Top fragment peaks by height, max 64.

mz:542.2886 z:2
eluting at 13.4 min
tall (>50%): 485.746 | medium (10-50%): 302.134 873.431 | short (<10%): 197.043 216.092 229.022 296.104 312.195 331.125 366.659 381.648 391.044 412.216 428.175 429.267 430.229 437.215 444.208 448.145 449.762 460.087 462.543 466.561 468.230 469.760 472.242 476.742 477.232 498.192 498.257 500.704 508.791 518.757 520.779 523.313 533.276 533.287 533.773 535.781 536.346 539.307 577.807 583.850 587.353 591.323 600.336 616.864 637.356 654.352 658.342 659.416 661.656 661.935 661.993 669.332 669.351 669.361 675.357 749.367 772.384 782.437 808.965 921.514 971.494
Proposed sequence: IPTNDLKPGE
Confidence: almost certain
Matched intensity: 62%; Backbone bonds with an ion: 6 of 9; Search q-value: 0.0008
Labelled peaks: 485.746 y9^2, 873.431 y8, 302.134 y3, 428.175 internal-PTND, 772.384 y7, 658.342 y6, 312.195 b3, 533.287 parent-H2O^2, 533.773 parent-NH3^2, 476.742 y9-H2O^2, 477.232 y9-NH3^2, 412.216 y4-H2O, 430.229 y4, 782.437 b7, 331.125 internal-TND, 654.352 b6, 669.361 internal-PTNDLK, 444.208 internal-TNDL, 437.215 y8^2

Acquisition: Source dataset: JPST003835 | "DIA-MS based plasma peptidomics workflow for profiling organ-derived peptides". Organism of origin: Mus musculus. The sample: material: pancreas; extract: endogenous peptide extract. There was no protease digestion in this experiment. Acquisition instrument: timsTOF HT.